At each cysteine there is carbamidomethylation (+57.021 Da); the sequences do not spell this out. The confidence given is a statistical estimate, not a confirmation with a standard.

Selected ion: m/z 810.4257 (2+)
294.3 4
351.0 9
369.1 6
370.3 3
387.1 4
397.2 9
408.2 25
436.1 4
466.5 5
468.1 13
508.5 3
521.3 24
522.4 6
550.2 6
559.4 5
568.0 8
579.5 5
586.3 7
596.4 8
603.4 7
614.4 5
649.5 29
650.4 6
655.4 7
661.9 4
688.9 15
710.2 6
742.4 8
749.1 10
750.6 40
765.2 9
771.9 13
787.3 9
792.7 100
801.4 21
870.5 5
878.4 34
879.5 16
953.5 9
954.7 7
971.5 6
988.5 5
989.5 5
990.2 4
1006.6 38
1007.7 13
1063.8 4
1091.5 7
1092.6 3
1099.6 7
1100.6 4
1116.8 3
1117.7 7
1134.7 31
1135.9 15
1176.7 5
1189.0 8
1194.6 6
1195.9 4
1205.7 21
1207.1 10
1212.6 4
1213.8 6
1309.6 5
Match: EDGLAQQQTQLNLR(+6.02)
Confidence in the match: 0.99
Could also be: none close
Modifications: a heavy SILAC label on R14
Chemical formula: C60[13C]6H112N22O25
Error: -0.1 ppm
Share of listed intensity explained: 64%
Bond coverage: 10 of 13
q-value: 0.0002
Protein match: Fatty acid synthase (FASN, P49327)
Species: Homo sapiens
Measured neutral mass: 1618.837 Da
Residues the ladder does not order: E1-D2, G3-L4, L13-R14
Ion assignments:
y2	294.3
a4	387.1
b4-H2O	397.2
y3	408.2
b5-H2O	468.1
y4	521.3
y4+i	522.4
y9(2+)	568.0
a6	586.3
b6-H2O	596.4
y10(2+)	603.4
b6	614.4
y5	649.5
y5+i	650.4
y12(2+)	688.9
b7	742.4
y6	750.6
precursor-H2O(2+)	801.4
b8	870.5
y7	878.4
y7+i	879.5
b9-H2O	953.5
b9	971.5
y8-H2O	988.5
y8-NH3	989.5
y8	1006.6
y8+i	1007.7
b10	1099.6
b10+i	1100.6
y9-H2O	1116.8
y9-NH3	1117.7
y9	1134.7
y9+i	1135.9
b11-H2O	1194.6
y10	1205.7
b11	1212.6
b12-NH3	1309.6

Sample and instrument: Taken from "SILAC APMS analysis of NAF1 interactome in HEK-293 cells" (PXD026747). The sample originates from Homo sapiens. Recorded for this sample: strain: Flp-In T-REx 293; material: cells; time: 3 h induction. Digestion: trypsin. Run on LTQ Orbitrap Elite. The fragment scans are low resolution (about ±0.5 m/z).